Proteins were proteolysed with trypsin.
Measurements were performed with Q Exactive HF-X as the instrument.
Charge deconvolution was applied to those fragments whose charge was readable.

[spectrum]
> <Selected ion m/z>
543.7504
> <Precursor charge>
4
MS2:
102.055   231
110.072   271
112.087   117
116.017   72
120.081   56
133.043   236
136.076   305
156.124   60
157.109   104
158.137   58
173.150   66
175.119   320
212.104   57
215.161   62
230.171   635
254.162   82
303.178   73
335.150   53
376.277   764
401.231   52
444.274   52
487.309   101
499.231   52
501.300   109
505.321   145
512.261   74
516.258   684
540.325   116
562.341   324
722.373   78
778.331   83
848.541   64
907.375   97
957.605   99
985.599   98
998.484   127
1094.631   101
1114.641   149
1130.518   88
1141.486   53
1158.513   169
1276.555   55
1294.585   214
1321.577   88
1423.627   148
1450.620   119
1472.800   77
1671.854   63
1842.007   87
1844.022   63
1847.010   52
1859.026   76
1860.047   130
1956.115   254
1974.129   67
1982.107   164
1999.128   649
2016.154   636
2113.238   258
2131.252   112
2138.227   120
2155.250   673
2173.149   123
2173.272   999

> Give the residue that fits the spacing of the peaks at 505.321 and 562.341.
The two peaks differ by 57.020; this matches glycine (G), residue mass 57.021.

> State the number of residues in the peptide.
15 residues.

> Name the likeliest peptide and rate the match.
RPFDPNDRC[Carbamidomethyl]YEC[Carbamidomethyl]GEK[TMT6plex] [99%]

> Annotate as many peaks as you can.
  376.277 y1
  505.321 y2
  562.341 y3
  722.373 y4
  254.162 b2
  401.231 b3
  516.258 b4
  998.484 b8
  1158.513 b9
  1321.577 b10
  1450.620 b11
  487.309 y2-H2O
  499.231 b4-NH3
  1141.486 b9-NH3
  1130.518 a9
  102.055 E immonium
  112.087 R-NH3 immonium
  120.081 F immonium
  133.043 C(cam) immonium
  136.076 Y immonium
  230.171 whole tag